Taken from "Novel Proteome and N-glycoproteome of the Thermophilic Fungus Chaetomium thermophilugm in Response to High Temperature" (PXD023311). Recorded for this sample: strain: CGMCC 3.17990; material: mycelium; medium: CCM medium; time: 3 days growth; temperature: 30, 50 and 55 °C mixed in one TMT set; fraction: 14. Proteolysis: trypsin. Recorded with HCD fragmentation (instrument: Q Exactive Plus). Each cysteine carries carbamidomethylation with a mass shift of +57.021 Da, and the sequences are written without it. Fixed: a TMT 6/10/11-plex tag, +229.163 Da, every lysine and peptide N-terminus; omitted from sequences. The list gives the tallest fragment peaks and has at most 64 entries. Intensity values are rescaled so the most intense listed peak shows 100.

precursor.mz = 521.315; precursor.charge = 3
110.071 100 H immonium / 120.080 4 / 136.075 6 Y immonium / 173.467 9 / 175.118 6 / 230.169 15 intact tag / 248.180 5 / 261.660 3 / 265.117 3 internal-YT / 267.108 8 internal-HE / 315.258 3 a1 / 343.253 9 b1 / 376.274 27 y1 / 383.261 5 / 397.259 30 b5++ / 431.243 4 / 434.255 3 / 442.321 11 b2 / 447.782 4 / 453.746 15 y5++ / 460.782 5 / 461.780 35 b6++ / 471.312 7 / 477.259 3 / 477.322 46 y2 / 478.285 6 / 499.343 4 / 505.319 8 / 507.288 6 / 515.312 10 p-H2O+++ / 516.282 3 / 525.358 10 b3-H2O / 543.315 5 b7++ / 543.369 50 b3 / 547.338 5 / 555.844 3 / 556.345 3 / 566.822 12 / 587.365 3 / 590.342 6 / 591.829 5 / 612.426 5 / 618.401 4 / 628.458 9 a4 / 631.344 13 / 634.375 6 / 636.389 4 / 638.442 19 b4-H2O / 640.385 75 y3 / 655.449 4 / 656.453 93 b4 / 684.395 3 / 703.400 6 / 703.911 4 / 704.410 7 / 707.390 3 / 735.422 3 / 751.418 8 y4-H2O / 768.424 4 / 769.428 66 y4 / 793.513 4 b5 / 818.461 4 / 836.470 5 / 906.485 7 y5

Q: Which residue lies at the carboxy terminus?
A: The residue is lysine (K).

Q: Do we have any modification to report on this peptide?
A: No, there is none to report.

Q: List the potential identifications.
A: IVTLHEYTK
P(correct): 0.99

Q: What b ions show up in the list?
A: b1, b2, b3, b4, b5, b6 and b7.

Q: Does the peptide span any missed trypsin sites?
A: Missed cleavages: none.

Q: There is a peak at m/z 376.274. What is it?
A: Peak m/z 376.274 -> y1: the last residue (K), charge 1+.